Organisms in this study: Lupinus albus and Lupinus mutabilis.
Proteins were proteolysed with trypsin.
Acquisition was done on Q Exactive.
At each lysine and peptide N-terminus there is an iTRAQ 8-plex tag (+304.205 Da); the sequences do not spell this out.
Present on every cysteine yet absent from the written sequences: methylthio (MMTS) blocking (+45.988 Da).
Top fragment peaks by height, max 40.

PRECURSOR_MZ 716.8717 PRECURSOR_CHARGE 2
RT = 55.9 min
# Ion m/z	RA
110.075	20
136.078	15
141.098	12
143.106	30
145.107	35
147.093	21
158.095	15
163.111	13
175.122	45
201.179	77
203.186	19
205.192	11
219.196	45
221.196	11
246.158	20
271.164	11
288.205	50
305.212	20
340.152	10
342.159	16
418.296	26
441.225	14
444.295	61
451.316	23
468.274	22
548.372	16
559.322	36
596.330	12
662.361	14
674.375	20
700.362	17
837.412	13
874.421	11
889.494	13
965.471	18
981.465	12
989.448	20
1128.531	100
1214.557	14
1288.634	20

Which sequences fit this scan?
YQYN[Deamidated]DVGLR
Reliability: very high

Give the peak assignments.
136.078 -> Imm-Y; 158.095 -> y1-NH3+; 175.122 -> y1+; 288.205 -> y2+; 305.212 -> whole tag; 444.295 -> y4+; 468.274 -> b1+; 559.322 -> y5+; 596.330 -> b2+; 837.412 -> y7+; 874.421 -> b4+; 965.471 -> y8+; 989.448 -> b5+; 1128.531 -> b7-NH3+